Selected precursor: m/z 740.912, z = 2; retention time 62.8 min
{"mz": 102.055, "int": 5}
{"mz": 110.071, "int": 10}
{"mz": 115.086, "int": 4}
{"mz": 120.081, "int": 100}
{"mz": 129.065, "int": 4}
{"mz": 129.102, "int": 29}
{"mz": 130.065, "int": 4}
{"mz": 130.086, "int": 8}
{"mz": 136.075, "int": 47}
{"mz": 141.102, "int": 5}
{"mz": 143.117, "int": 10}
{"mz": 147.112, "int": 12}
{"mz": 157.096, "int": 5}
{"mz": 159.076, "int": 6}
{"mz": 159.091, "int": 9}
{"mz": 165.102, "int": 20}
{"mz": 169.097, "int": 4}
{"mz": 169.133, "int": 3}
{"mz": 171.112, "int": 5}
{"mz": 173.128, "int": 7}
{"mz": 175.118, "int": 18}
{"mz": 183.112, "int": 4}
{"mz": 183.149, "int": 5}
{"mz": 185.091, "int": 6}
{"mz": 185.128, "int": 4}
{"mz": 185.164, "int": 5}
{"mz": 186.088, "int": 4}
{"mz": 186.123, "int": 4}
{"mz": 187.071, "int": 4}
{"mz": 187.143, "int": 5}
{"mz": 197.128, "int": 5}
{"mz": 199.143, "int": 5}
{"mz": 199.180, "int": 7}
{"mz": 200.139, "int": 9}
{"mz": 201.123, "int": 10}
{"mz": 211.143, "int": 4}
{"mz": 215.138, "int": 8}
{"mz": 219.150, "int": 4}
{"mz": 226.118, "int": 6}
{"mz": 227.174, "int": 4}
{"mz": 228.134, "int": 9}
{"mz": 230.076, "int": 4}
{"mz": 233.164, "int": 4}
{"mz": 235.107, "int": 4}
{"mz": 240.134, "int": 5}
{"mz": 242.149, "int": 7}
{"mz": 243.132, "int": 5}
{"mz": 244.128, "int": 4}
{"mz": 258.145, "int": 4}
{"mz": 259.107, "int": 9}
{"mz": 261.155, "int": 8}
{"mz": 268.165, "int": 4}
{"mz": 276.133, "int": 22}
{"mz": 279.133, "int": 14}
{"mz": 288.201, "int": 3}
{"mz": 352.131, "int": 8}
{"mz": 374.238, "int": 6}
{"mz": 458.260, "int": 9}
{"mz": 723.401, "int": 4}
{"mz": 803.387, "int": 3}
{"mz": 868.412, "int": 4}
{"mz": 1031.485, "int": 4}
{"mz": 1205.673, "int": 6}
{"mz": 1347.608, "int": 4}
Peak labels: 147.112 is y1 +K; 261.155 is y2 +N; 374.238 is y3 +L; 276.133 is b2 +FQ; 129.102 is y1-H2O; 130.086 is y1-NH3; 244.128 is y2-NH3; 259.107 is b2-NH3; 240.134 is internal GTV-H2O; 258.145 is internal GTV; 120.081 is imm. F; 136.075 is imm. Y
Peptide: FQYGTVANLILNK
Confidence: probable, 90%
Formula: C69H109N17O19 | Explained intensity: 44% | Cleavages seen: 4 of 12 | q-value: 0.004 | Protein match: Importin N-terminal domain-containing protein (PHATRDRAFT_18067, B7FRZ4) | Order not fixed by the main ion series: F1-Q2, Y3-I10

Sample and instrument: Taxon: Phaeodactylum tricornutum. Sample details: material: cells. Digest: trypsin. Spectrometer: Q Exactive Plus.